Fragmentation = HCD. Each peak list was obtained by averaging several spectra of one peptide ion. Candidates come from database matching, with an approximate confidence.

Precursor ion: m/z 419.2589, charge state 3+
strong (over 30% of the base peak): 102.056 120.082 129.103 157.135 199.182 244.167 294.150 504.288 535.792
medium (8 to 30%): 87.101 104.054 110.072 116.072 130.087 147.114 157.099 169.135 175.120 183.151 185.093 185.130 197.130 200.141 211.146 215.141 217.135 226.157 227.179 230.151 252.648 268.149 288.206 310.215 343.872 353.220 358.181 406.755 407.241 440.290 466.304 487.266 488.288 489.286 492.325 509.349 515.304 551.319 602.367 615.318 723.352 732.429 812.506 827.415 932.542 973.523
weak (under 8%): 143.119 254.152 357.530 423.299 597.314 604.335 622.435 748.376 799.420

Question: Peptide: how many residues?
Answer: Its length is 11 residues.

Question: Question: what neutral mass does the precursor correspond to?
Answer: By the relation M = (m/z − 1.00728) × 3, M is 1254.755 Da.

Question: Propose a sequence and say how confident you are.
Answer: {"LIPSLKESLQK": "99%"}

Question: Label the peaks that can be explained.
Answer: Imm-E 102.056, y1-H2O+ 129.103, y1-NH3+ 130.087, y1+ 147.114, a2+ 199.182, b2+ 227.179, y9+++ 343.872, y9++ 515.304, y5+ 604.335, y6+ 732.429, y8+ 932.542